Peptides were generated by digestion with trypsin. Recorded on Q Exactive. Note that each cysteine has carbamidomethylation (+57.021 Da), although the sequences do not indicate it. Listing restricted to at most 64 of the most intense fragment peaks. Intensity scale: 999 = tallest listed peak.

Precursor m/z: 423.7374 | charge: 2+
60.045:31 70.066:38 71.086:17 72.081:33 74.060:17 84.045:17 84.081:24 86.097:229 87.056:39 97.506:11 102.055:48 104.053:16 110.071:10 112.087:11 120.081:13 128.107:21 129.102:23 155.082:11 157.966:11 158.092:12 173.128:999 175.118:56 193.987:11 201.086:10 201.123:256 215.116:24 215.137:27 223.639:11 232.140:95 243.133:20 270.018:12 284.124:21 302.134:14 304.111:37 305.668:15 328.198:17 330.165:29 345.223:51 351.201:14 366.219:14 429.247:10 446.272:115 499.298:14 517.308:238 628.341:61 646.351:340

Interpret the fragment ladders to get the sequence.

Precursor m/z = 423.7374, charge = 2+, neutral mass = 845.460 Da.

The y ladder begins at 19.018 (water plus a proton) and is read from the C-terminus:
y1 175.118: +156.100 = R
y2 232.140: +57.022 = G
y3 345.223: +113.083 = L/I
y4 446.272: +101.049 = T
y5 517.308: +71.036 = A
y6 646.351: +129.043 = E
What is left from the last y ion to MH+: 200.12 = a gap (could be L/I + S, or T + V, in either order)

Beginning at a proton (1.007), read the b ions from the N-terminus:
b2 201.123: +200.116 = a gap (could be L/I + S, or T + V, in either order)
b3 330.165: +129.042 = E

Partial sequence: [200.116 Da]EATLGR. L is written for L/I.

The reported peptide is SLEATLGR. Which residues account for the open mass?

200.116 Da is SL, whose residues add up to 200.116.
Total: 845.461 Da calculated, 845.460 Da from the precursor.

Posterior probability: 0.99
Peak annotations: 60.045 = a1; 74.060 = Imm-T; 84.045 = Imm-E-H2O; 86.097 = Imm-L/I; 102.055 = Imm-E; 112.087 = Imm-R-NH3; 158.092 = y1-NH3; 173.128 = a2; 175.118 = y1; 201.086 = int EA; 201.123 = b2; 215.116 = y2-NH3; 215.137 = int TL; 223.639 = y4++; 232.140 = y2; 243.133 = int LE; 284.124 = int EAT-H2O; 302.134 = int EAT; 328.198 = y3-NH3; 330.165 = b3; 345.223 = y3; 429.247 = y4-NH3; 446.272 = y4; 499.298 = y5-H2O; 517.308 = y5; 628.341 = y6-H2O; 646.351 = y6